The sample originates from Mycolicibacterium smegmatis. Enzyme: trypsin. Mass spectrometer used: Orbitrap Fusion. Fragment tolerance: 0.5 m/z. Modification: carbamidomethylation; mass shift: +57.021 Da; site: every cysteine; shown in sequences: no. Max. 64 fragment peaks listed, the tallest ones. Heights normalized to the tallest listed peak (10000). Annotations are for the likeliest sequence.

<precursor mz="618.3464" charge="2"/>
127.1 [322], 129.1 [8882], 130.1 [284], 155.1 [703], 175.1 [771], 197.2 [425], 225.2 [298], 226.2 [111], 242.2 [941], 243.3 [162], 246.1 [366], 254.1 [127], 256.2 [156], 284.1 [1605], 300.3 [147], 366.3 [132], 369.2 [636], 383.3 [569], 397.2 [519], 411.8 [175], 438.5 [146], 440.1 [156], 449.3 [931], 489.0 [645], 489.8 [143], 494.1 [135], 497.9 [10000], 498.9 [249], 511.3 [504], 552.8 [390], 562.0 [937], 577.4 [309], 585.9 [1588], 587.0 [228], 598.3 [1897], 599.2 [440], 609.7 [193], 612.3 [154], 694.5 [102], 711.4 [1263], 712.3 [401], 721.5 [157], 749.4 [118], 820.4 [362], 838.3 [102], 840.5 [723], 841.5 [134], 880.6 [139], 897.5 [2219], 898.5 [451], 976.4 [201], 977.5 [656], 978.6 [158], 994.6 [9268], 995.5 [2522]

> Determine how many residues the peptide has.
Length: 11 residues.

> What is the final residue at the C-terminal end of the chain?
Arginine, R.

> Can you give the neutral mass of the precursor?
Subtract 1.00728 from the m/z and multiply the result by 2: 1234.678 Da.

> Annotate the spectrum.
y1 +R (175.1), y2 +A (246.1), y3 +H (383.3), y4 +Q (511.3), y5 +S (598.3), y6 +I (711.4), y7 +E (840.5), y8 +G (897.5), y8++ (449.3), y9 +P (994.6), y9++ (497.9), y10++ +K (562.0), b2 +LK (242.2), y9-NH3 (977.5), y10-H2O++ (552.8), b2-NH3 (225.2), y5 isotope (599.2), y6 isotope (712.3), y7 isotope (841.5), y8 isotope (898.5), y9-NH3 isotope (978.6), y9 isotope (995.5)

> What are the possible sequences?
LKPGEISQHAR [firm, 99%]

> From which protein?
Nuclease (MSMEI_0363, I7G300), residues 743 to 753.